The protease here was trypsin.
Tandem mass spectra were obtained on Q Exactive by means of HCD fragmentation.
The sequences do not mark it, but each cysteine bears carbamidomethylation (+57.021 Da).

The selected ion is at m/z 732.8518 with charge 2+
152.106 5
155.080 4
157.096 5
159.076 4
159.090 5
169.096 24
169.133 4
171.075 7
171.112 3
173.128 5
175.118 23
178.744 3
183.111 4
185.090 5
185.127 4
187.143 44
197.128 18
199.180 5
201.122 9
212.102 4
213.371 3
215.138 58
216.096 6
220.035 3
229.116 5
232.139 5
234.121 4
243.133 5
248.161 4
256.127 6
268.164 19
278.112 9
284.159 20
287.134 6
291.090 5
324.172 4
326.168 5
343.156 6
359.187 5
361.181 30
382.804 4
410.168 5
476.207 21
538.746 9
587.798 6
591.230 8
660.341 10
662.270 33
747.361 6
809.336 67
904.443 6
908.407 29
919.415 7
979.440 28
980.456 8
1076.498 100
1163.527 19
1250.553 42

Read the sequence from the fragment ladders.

Precursor record: m/z 732.8518 | charge 2+ | neutral mass 1463.689 Da.

The y ions, taken from the C-terminus, build up from water plus a proton (19.018):
y1 175.118: +156.100 = R
y2 232.139: +57.021 = G
y3 361.181: +129.042 = E
y4 476.207: +115.026 = D
y5 591.230: +115.023 = D
y6 662.270: +71.040 = A
y7 809.336: +147.066 = F
y8 908.407: +99.071 = V
y9 979.440: +71.033 = A
y10 1076.498: +97.058 = P
y11 1163.527: +87.029 = S
y12 1250.553: +87.026 = S
Last y -> MH+ (whole peptide): 214.14 = perhaps L/I + T (order unknown)

Result: [gap 214.14]SSPAVFADDEGR, incomplete where a mass is shown.

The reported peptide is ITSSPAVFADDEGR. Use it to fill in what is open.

214.14 Da is IT, whose residues add up to 214.132.
The peptide's calculated mass is 1463.689 Da.

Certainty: high
Peak assignments: y1 +R at 175.12 | y2 +G at 232.14 | y3 +E at 361.18 | y4 +D at 476.21 | y5 +D at 591.23 | y6 +A at 662.27 | y7 +F at 809.34 | y8 +V at 908.41 | y9 +A at 979.44 | y10 +P at 1076.50 | y10^2 at 538.75 | y11 +S at 1163.53 | y12 +S at 1250.55 | b2 +IT at 215.14 | b2-18 at 197.13 | b3-18 at 284.16 | a2 at 187.14 | SP-28 internal at 157.10 | PA internal at 169.10 | AV internal at 171.11 | SP internal at 185.09 | SPA internal at 256.13 | PAV internal at 268.16 | SSPA internal at 343.16